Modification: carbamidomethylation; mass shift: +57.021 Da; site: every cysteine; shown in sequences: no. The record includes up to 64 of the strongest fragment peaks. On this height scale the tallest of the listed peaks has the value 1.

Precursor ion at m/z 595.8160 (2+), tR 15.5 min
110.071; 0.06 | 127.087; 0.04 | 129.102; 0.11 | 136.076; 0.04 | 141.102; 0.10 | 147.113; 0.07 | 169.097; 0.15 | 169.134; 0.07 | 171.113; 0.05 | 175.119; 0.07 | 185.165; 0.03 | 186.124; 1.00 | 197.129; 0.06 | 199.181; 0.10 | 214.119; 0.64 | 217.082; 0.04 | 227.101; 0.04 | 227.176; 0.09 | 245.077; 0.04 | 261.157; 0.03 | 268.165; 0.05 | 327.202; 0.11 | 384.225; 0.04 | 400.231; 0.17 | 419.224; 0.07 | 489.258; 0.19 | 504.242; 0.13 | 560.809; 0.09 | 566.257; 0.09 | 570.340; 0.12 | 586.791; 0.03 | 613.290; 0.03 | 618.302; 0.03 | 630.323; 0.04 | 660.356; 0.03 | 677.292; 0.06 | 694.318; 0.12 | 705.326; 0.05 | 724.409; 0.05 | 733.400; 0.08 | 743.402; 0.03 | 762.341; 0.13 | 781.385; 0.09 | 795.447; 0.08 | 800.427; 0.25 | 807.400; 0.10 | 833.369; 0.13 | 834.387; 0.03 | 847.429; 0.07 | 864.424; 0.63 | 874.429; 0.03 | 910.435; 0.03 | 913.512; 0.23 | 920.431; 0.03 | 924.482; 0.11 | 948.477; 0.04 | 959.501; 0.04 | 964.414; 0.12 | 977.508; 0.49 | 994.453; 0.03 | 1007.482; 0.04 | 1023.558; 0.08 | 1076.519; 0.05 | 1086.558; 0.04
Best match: NVIGLQM[Oxidation]GTNK [very strong, 99%]
Mods: oxidation on M7
Formula: C49H87N15O17S
Calculated mass: 1189.6125 Da
Precursor error: +4.1 ppm
Explained intensity: 60%
Cleavages seen: 8 of 10
Neutral mass: 1189.617 Da
Order not fixed by the main ion series: N1-V2, G8-T9
Annotated peaks:
  129.10 y1-H2O
  147.11 y1
  171.11 int. IG
  186.12 a2
  214.12 b2
  261.16 y2
  327.20 b3
  384.23 b4
  419.22 y4
  489.26 y9^2
  566.26 y5
  630.32 y6-CH4SO
  677.29 y6-NH3
  694.32 y6
  743.40 y7-CH4SO
  800.43 y8-CH4SO
  807.40 y7
  864.42 y8
  913.51 y9-CH4SO
  959.50 y9-H2O
  977.51 y9
Probable co-eluting peptide: APVEAEVAIHR, charge 2, m/z 596.33; its peaks: b2 169.10, y1 175.12, b3 268.17, y6 724.41, y7 795.45, y8 924.48, y9 1023.56

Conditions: Species of origin: Scophthalmus maximus. The sample: material: liver lipid droplets; time: 48 hours post-injection; treatment: PBS injection (control). The proteins were cleaved with trypsin. The instrument was Q Exactive HF, and the fragmentation method was HCD.